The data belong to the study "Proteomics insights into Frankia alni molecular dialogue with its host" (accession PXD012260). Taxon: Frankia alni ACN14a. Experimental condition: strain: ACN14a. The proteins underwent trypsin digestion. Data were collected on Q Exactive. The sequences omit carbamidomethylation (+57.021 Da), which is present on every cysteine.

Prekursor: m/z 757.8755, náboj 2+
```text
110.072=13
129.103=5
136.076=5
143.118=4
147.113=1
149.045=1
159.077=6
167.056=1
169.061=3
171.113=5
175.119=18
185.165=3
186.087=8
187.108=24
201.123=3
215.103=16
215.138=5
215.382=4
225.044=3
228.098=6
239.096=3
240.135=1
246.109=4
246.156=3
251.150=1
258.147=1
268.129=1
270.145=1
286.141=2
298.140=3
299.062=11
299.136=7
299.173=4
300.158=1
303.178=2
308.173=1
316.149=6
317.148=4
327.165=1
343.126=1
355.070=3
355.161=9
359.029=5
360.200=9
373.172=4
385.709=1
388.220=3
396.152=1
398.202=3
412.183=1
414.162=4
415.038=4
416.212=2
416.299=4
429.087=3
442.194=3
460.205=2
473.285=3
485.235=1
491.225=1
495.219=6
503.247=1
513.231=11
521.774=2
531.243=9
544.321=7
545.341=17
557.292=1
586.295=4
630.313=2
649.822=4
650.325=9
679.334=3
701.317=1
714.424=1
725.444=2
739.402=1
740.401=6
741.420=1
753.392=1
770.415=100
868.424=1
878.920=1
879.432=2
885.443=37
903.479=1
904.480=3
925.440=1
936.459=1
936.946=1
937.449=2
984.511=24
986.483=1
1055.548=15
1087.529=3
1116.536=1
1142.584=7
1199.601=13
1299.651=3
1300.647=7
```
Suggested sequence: DVTGSAVDPEALGQR [confident, 99%]
Modifications: none
Formula: C62H103N19O25
Mass error: -0.5 ppm
Bond coverage: 12 of 14
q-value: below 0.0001
Protein match: Porphobilinogen deaminase (hemC, Q0RS16)
Protein positions: 371-385
Fragment matches: 175.119 (y1), 303.178 (y2), 360.200 (y3), 473.285 (y4), 544.321 (y5), 770.415 (y7), 385.709 (y7 2+), 885.443 (y8), 984.511 (y9), 1055.548 (y10), 1142.584 (y11), 1199.601 (y12), 1300.647 (y13), 215.103 (b2), 316.149 (b3), 373.172 (b4), 460.205 (b5), 531.243 (b6), 630.313 (b7), 753.392 (y7-NH3), 868.424 (y8-NH3), 298.140 (b3-H2O), 355.161 (b4-H2O), 442.194 (b5-H2O), 513.231 (b6-H2O), 187.108 (a2), 503.247 (a6), 143.118 (int(AV-CO)), 159.077 (int(TG)), 171.113 (int(AV)), 186.087 (int(GQ)), 201.123 (int(VT)), 228.098 (int(TGS-H2O)), 240.135 (int(VTG-H2O)), 246.109 (int(TGS)), 258.147 (int(VTG)), 286.141 (int(AVD)), 299.173 (int(LGQ)), 317.148 (int(TGSA))